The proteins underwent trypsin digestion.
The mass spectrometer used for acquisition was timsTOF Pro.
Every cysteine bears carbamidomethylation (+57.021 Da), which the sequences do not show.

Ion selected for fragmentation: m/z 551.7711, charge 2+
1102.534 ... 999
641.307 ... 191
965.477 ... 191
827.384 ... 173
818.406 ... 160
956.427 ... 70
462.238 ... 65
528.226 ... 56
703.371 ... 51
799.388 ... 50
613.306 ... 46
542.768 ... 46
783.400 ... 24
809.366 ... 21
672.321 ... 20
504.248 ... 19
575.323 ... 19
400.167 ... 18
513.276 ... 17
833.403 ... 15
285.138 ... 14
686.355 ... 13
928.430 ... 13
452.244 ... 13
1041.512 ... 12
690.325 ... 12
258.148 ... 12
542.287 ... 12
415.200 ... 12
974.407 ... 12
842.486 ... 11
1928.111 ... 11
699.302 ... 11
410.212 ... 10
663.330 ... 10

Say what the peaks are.
parent at 1102.534, b_5 at 641.307, y_7 at 965.477, b_6 at 827.384, y_6 at 818.406, b_7 at 956.427, y_3 at 462.238, b_4 at 528.226, y_5 at 703.371, a_6 at 799.388, parent-H2O++ at 542.768, b_6-H2O at 809.366, FDQL internal at 504.248, y_4 at 575.323, b_3 at 400.167, b_2 at 285.138, y_5-NH3 at 686.355, a_7 at 928.430, y_2-H2O at 258.148

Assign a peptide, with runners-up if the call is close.
1) HFDQLWEK, probability 0.99

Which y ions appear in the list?
y3, y4, y5, y6 and y7.

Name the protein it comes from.
Mitochondrial cardiolipin hydrolase (AM588_10009922, A0A0W8DJQ8), residues 180 to 187 (other genes whose proteins hold it: 1).

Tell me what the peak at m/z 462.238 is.
Identity of m/z 462.238: y_3 - the last 3 residues (WEK), charge 1+.

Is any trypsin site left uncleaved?
Count: 0.